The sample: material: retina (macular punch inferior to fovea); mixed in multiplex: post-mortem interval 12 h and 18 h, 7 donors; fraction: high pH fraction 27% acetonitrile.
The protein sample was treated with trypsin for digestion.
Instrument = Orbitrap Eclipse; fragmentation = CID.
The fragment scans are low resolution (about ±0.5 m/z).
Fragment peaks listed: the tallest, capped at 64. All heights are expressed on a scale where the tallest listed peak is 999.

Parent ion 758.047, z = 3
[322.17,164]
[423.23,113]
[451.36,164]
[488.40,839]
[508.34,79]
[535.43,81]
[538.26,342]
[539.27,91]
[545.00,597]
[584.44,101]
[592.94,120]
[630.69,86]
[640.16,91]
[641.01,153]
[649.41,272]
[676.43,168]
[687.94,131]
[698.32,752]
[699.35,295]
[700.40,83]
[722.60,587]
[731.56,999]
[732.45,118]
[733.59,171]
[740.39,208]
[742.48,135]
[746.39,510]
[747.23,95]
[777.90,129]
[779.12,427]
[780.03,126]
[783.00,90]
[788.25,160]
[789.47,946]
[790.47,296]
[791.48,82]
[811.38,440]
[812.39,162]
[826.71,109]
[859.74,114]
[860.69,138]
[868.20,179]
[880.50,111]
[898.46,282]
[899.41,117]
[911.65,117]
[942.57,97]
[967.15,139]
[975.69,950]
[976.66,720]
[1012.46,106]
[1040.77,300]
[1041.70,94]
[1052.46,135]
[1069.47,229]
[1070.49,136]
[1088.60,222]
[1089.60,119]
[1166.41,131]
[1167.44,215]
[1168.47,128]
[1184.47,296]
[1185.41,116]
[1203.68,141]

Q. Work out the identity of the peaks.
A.
322.17 y2 +FR
423.23 y3 +T
538.26 y4 +D
698.32 y5 +C[+57.0215]
811.38 y6 +L
898.46 y7 +S
1012.46 y8 +N
1069.47 y9 +G
535.43 y9++
1184.47 y10 +D
592.94 y10++
649.41 y11++ +L
742.48 y12++ +W
676.43 b3 +[+304.2071]-LEE
789.47 b4 +L
488.40 b5++ +W
1088.60 b6 +L
545.00 b6++
1203.68 b7 +D
687.94 b9++ +GN
731.56 b10++ +S
788.25 b11++ +L
868.20 b12++ +C[+57.0215]
1052.46 y9-NH3
1167.44 y10-NH3
722.60 b10-H2O++
779.12 b11-H2O++
967.15 b14-H2O++
1040.77 b15-H2O++
975.69 b5 or b14++
539.27 y4 M+1
699.35 y5 M+1
790.47 b4 M+1
812.39 y6 M+1
899.41 y7 M+1
1070.49 y9 M+1
1089.60 b6 M+1
1168.47 y10-NH3 M+1
1185.41 y10 M+1

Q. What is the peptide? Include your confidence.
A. [+304.2071]-LEELWLDGNSLC[+57.0215]DTFR
Assignment confidence: 0.99

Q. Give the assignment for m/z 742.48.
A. What appears at m/z 742.48 is y12++, namely the last 12 residues (WLDGNSLCDTFR), charge 2+.

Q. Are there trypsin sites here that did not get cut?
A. No missed cleavages.